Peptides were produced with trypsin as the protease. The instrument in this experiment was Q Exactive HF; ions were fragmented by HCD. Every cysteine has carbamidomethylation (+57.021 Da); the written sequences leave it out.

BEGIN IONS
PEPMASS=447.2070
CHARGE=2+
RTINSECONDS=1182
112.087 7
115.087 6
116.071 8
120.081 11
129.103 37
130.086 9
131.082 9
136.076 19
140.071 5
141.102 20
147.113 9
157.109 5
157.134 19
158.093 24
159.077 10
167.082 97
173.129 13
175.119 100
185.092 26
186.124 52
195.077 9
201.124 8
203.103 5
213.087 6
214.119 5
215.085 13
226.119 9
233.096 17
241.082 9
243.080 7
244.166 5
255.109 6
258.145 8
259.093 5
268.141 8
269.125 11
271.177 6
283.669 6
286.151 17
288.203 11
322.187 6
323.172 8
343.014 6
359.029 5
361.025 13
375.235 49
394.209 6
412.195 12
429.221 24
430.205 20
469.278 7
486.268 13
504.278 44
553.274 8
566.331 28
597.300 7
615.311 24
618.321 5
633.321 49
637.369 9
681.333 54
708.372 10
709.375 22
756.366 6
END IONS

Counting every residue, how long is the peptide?
7 residues.

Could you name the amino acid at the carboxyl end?
Arginine, symbol R.

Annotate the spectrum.
y1 = 175.119 | y2 = 288.203 | y3 = 375.235 | y4 = 504.278 | y5 = 633.321 | y1-H2O = 157.109 | y1-NH3 = 158.093 | y2-NH3 = 271.177 | y4-H2O = 486.268 | y5-H2O = 615.311 | b2-H2O = 243.080 | a2 = 233.096 | immonium R-NH3 = 112.087

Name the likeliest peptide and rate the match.
EMEESIR (confident, 99%)
Looks chimeric with: SAVAPPGAPK/2 at m/z 447.76, with y1 = 147.113 | b2 = 159.077 | y2 = 244.166 | b3 = 258.145 | y5 = 469.278 | y6 = 566.331 | y7 = 637.369